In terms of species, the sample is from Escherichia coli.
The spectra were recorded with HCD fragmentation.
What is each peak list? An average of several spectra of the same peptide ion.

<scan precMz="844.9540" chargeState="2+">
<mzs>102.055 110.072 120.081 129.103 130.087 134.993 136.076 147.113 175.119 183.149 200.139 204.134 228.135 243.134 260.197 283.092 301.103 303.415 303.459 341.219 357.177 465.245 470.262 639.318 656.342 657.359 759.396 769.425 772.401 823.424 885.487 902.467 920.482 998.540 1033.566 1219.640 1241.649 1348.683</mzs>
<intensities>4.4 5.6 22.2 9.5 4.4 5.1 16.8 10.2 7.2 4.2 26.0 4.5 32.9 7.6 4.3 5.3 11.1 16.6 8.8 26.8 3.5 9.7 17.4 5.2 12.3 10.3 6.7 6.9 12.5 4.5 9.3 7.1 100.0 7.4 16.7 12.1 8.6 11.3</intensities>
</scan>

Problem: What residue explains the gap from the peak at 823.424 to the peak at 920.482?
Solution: The residue mass of proline (P) is 97.053, which matches the gap of 97.058.

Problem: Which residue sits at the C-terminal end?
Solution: That is lysine (K).

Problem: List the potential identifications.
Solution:
- NLIEWLPGSTIW[+3.9949]AGK	very strong

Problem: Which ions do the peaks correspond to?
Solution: 920.48 -> y9; 228.14 -> b2; 341.22 -> b3; 200.14 -> a2; 470.26 -> b4; 1033.57 -> y10; 656.34 -> b5; 1219.64 -> y11; 1348.68 -> y12; 147.11 -> y1; 465.25 -> y4; 129.10 -> y1-H2O; 243.13 -> internal IE; 902.47 -> y9-H2O; 769.43 -> b6; 639.32 -> b5-NH3; 204.13 -> y2; 823.42 -> y8; 130.09 -> y1-NH3; 102.06 -> E immonium

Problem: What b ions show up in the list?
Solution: b2, b3, b4, b5 and b6.

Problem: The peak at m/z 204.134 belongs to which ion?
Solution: The identity of the m/z 204.134 peak is y2: the last 2 residues (GK), charge 1+.